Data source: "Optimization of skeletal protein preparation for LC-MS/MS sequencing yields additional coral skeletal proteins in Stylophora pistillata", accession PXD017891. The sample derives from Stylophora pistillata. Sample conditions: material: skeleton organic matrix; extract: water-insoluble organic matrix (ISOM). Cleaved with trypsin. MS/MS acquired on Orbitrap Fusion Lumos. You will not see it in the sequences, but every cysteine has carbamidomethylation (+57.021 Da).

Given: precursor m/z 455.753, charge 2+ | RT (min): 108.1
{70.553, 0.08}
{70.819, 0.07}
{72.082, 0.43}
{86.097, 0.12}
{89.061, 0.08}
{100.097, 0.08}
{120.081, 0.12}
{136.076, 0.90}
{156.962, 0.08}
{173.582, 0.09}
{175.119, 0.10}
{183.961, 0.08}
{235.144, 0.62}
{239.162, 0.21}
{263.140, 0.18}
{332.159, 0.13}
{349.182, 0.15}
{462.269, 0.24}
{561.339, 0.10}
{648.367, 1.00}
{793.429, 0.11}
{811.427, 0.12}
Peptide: VYSVLSSR (99%)
PTMs: none; Theoretical neutral mass: 909.4920 Da; Matched intensity: 82%; Bond coverage: 6 of 7; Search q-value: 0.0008; From protein: carbonic anhydrase (CA2, C0IX24); Position in protein: 308-315; Organism: Stylophora pistillata; Measured neutral mass: 909.491 Da; Stretches of unproven order: none
Assigned peaks: 175.119 [y1]; 349.182 [y3]; 462.269 [y4]; 561.339 [y5]; 648.367 [y6]; 811.427 [y7]; 263.140 [b2]; 793.429 [y7-18]; 332.159 [b3-18]; 235.144 [a2]; 72.082 [imm. V]; 86.097 [imm. L/I]; 136.076 [imm. Y]